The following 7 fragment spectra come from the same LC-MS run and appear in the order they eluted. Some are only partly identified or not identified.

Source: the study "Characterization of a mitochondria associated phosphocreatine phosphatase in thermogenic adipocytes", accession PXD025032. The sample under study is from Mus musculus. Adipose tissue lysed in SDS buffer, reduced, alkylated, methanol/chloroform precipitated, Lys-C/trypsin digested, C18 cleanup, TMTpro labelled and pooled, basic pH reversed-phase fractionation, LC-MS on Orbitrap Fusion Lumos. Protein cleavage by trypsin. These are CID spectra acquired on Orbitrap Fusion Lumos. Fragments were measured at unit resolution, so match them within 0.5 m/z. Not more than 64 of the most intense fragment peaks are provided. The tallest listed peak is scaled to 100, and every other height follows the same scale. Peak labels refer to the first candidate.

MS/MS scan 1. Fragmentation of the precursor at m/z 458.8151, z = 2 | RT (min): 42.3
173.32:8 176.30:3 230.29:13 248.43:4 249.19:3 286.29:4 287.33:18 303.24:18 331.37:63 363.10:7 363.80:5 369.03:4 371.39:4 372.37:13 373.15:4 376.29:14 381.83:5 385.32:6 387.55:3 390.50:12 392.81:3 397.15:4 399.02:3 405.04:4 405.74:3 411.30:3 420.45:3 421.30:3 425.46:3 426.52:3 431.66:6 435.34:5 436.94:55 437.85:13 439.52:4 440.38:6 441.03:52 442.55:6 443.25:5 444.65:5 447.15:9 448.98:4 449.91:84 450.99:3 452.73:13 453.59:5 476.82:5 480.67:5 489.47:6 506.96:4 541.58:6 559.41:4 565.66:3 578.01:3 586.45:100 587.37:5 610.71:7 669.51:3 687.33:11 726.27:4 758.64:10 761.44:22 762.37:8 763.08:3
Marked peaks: none made
Peptide matches: no confident match
Precursor neutral mass: 915.616 Da

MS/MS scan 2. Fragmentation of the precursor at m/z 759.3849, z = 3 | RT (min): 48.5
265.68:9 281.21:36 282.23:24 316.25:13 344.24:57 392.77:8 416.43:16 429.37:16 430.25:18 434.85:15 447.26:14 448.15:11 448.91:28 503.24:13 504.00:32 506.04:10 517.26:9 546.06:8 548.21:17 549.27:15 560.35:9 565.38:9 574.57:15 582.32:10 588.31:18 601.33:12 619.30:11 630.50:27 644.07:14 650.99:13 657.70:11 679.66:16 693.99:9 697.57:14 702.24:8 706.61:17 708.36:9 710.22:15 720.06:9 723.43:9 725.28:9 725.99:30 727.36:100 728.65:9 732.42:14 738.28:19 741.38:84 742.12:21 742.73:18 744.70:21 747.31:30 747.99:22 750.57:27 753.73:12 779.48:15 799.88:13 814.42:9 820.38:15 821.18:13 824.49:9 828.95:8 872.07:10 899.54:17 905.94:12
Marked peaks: none made
Peptide matches: no peptide assigned
Precursor neutral mass: 2275.133 Da

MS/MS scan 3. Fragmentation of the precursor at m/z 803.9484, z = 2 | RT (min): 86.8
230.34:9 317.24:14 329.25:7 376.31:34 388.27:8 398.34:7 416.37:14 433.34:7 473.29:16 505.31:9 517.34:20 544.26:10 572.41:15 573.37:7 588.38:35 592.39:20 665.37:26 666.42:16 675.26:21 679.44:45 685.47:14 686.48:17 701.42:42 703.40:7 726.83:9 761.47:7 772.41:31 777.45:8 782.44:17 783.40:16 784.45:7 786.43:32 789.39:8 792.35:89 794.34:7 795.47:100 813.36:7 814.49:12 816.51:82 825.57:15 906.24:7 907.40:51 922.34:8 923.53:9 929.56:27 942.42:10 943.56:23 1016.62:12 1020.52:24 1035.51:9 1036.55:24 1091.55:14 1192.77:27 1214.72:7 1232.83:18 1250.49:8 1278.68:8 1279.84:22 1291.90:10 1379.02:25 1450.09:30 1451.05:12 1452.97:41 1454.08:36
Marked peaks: 376.31 (y(1) +K[+229.1629]), 505.31 (y(2) +E), 665.37 (y(4) +GC), 794.34 (y(5) +E), 922.34 (y(6) +Q), 1035.51 (y(7) +L), 1278.68 (y(10) +GSV), 329.25 (b(1) +[+229.1629]-V), 473.29 (b(3) +GS), 572.41 (b(4) +V), 685.47 (b(5) +L), 813.36 (b(6) +Q), 942.42 (b(7) +E), 777.45 (y(5)-NH3), 1214.72 (b(10)-NH3), 544.26 (a(4)), 573.37 (b(4) iso1)
Peptide matches:
* [+229.1629]-VGSVLQEGCEK[+229.1629], 0.90
Precursor neutral mass: 1605.882 Da

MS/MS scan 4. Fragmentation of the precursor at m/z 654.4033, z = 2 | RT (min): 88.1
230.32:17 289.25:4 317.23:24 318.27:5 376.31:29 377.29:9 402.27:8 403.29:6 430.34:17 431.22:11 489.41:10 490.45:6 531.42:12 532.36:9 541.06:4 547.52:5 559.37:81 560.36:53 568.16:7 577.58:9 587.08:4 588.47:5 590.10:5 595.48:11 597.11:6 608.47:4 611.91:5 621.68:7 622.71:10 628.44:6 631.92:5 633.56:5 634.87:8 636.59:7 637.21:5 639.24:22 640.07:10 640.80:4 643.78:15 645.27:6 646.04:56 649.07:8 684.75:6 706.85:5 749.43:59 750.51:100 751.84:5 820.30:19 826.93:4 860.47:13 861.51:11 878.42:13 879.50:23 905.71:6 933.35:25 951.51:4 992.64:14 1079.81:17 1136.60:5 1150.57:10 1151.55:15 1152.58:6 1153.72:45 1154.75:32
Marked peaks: 376.31 (y(1) +K(+229.16)), 489.41 (y(2) +L), 749.43 (y(4) +PY), 878.42 (y(5) +E), 317.23 (b(1) +(+229.16)-S), 430.34 (b(2) +I), 559.37 (b(3) +E), 860.47 (y(5)-H2O), 289.25 (a(1)), 402.27 (a(2)), 531.42 (a(3)), 628.44 (a(4)), 377.29 (y(1) iso1)
Peptide matches:
* (+229.16)-SIEPYLK(+229.16), 0.40
* something unlisted, 0.60
Precursor neutral mass: 1306.792 Da

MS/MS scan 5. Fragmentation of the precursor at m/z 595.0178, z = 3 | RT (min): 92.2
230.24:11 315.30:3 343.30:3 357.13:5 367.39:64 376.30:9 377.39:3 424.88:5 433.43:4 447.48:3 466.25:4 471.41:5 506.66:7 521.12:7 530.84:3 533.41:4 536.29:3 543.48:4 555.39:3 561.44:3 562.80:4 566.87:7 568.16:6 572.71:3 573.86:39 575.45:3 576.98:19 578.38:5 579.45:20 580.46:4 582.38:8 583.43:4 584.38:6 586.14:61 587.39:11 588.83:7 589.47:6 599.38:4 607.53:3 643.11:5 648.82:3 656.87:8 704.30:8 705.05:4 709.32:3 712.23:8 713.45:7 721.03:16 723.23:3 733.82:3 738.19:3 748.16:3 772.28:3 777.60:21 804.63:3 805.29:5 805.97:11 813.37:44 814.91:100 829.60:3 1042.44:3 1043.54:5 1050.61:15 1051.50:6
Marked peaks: 376.30 (y(1) +K(+229.16)), 367.39 (y(2)^2 +K(+229.16)), 599.38 (y(5)^2 +WYD), 656.87 (y(6)^2 +D), 721.03 (y(7)^2 +Q), 343.30 (b(1) +(+229.16)-I), 471.41 (b(2) +Q), 586.14 (b(3) +D), 1050.61 (b(6) +WYD), 704.30 (b(7)^2 +K(+229.16)), 315.30 (a(1)), 712.23 (y(7)-H2O^2 or y(7)-NH3^2), 377.39 (y(1) iso1), 1051.50 (b(6) iso1)
Peptide matches:
* (+229.16)-IQDWYDK(+229.16)K(+229.16), 0.95
Error: +1.7 ppm; Matched intensity: 32%; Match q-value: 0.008; Precursor neutral mass: 1782.032 Da

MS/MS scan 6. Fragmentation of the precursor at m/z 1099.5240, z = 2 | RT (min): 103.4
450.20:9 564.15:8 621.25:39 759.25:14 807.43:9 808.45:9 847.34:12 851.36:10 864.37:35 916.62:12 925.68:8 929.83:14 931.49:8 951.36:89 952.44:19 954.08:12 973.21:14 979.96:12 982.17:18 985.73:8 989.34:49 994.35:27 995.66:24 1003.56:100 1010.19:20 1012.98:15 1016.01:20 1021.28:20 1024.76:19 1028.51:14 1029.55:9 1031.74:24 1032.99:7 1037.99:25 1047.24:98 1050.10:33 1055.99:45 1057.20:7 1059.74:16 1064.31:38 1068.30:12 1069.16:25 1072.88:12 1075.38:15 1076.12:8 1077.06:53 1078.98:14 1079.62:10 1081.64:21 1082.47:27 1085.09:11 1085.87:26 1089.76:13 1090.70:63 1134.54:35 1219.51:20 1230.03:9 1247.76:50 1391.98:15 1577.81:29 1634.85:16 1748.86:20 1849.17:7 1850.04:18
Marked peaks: none made
Peptide matches: none found
Precursor neutral mass: 2197.033 Da

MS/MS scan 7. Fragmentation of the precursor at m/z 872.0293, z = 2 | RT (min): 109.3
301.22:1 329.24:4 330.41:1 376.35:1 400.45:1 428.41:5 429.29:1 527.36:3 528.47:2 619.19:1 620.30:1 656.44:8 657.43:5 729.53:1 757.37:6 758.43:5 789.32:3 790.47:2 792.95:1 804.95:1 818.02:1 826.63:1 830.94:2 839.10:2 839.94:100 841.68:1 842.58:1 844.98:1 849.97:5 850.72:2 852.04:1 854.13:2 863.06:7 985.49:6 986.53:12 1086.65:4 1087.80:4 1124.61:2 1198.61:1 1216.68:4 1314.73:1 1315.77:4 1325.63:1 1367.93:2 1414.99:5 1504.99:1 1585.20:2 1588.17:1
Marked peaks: 376.35 (y(1) +K(+229.16)), 1414.99 (y(8)), 329.24 (b(1) +(+229.16)-V), 863.06 (prec-H2O^2)
Peptide matches:
* (+229.16)-VAQFDYGK(+229.16)K(+229.16), 0.35
* something unlisted, 0.65
Precursor neutral mass: 1742.044 Da